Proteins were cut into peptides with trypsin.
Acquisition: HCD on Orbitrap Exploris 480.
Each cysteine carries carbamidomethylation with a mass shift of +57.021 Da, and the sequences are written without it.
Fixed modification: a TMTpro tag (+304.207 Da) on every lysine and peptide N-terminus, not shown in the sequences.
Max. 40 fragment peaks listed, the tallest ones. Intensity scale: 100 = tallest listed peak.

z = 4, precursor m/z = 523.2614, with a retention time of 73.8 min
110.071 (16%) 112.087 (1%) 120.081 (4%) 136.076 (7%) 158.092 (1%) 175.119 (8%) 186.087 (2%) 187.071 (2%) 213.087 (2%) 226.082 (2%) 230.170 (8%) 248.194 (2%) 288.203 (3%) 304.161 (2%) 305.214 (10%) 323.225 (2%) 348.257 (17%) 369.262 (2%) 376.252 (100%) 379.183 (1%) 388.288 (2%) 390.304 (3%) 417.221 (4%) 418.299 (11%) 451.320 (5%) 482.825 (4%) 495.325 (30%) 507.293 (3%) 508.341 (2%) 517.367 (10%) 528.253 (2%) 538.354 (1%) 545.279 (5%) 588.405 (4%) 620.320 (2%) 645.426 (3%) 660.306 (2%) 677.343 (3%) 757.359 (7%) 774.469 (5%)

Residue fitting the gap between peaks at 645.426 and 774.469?
That is a gap of 129.043, so it matches glutamate (E) (residue mass 129.043).

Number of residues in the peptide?
17 amino acid residues.

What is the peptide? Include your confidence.
#1 LVAGEMGQNEPDQGGQR (prob. 0.99)

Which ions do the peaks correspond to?
imm. R-NH3 = 112.087 | y1-NH3 = 158.092 | y1 = 175.119 | tag ion = 305.214 | y7++ = 379.183 | a1 = 390.304 | y4 = 417.221 | b1 = 418.299 | b2 = 517.367 | y5-NH3 = 528.253 | y5 = 545.279 | b3 = 588.405 | b4 = 645.426 | y6 = 660.306 | y7 = 757.359 | b5 = 774.469